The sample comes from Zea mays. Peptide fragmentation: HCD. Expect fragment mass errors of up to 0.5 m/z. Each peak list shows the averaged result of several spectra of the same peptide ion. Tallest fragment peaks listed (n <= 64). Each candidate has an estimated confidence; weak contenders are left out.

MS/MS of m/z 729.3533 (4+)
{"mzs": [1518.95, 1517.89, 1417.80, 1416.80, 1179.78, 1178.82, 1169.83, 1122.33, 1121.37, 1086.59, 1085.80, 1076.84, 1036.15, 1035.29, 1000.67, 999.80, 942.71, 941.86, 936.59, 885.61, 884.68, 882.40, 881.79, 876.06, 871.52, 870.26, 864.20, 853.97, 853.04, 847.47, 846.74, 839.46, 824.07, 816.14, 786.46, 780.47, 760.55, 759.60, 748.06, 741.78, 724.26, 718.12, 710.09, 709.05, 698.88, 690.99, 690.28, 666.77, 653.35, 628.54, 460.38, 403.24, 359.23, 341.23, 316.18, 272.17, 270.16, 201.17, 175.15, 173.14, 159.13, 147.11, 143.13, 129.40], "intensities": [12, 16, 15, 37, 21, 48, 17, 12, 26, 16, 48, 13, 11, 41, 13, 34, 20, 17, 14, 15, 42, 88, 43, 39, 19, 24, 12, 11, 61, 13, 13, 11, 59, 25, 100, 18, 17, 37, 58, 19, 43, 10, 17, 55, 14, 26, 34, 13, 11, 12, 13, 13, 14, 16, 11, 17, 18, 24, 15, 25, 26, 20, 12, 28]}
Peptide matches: {"TGISSLDATADDHLTPSTELEREEQAK": 0.99}
Mods: none
Calculated monoisotopic mass: 2913.3840 Da
Share of listed intensity explained: 62%
Order taken from the database: T1-G2, P16-A26
Peak labels:
147.11	y1
159.13	b2
201.17	y2-NH3
272.17	b3
341.23	b4-H2O
359.23	b4
628.54	y16+++
666.77	y17+++
690.28	y18+++ or b14-H2O++
709.05	y12++
724.26	y19+++
748.06	y20+++
759.60	y13++
786.46	y21+++
816.14	y14++
824.07	y22+++
853.04	y23+++
871.52	y7-H2O
881.79	y24+++
884.68	y15++
941.86	y16++
999.80	y17++
1035.29	y18++
1085.80	y19++
1121.37	y20++
1178.82	y21++
1416.80	y12
1417.80	y12 13C
1517.89	y13
1518.95	y13 13C